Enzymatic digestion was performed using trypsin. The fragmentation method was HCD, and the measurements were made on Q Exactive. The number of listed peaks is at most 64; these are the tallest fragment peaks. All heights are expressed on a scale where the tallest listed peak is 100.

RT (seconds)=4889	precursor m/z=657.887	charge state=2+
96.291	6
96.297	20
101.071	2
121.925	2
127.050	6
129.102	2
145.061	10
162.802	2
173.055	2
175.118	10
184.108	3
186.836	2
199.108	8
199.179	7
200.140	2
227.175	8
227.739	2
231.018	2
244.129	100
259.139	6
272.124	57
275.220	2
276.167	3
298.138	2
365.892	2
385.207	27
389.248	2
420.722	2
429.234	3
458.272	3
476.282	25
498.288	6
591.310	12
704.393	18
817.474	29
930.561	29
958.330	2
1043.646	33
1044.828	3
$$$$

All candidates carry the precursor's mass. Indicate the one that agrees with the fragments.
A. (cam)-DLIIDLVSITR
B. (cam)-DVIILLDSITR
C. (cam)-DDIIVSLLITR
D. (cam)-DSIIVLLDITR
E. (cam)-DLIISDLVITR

(cam)-DVIILLDSITR, option B. The matched b and y ions number 5 for A, 13 for B, 4 for C, 4 for D and 4 for E.

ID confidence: 85%
Ion assignments:
  145.061 a1
  173.055 b1
  175.118 y1
  199.179 internal-II-28
  227.175 internal-II
  244.129 a2
  259.139 y2-17
  272.124 b2
  276.167 y2
  385.207 b3
  389.248 y3
  429.234 internal-LLDS
  458.272 y4-18
  476.282 y4
  498.288 b4
  591.310 y5
  704.393 y6
  817.474 y7
  930.561 y8
  1043.646 y9